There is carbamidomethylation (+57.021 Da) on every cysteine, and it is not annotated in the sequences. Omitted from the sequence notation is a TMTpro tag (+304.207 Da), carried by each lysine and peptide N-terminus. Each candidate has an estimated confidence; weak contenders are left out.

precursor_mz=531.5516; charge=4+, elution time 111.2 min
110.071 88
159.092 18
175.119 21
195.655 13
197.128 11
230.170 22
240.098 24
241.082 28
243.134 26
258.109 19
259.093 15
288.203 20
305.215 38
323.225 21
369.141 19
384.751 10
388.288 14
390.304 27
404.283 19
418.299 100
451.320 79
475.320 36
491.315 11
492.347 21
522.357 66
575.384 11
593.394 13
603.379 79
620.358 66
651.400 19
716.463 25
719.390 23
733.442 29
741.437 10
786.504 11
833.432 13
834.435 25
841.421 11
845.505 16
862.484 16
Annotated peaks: [(240.098, "internal EQ-H2O"), (241.082, "internal EE-H2O"), (243.134, "internal LE"), (258.109, "internal EQ"), (259.093, "internal EE"), (305.215, "intact tag"), (390.304, "a1+"), (418.299, "b1+"), (451.320, "y1+"), (475.320, "b2+"), (522.357, "y2+"), (575.384, "a3+"), (603.379, "b3+"), (651.400, "y3+"), (716.463, "b4+"), (845.505, "b5+")]
Best hit: IGQLEEQLEQEAK - very high, 99%
PTMs: only the fixed ones | Formula: C80[13C]14H157N19[15N]4O31 | Calculated mass: 2122.1767 Da | Precursor mass error: +0.3 ppm | Intensity explained: 54% | Bond coverage: 8 of 12 | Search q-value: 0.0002 | Protein match: Myosin-10 (MYH10, P35580) | Location: 1823-1835 | Protein's organism: Homo sapiens | Observed mass: 2122.177 Da | Stretches of unproven order: E6-Q10

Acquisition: Origin (species): Homo sapiens. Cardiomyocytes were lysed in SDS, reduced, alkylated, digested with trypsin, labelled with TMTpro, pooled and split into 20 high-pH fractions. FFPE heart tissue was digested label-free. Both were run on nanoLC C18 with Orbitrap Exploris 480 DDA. Protein digestion was performed with trypsin. The spectra come from Orbitrap Exploris 480, and fragmentation was by HCD.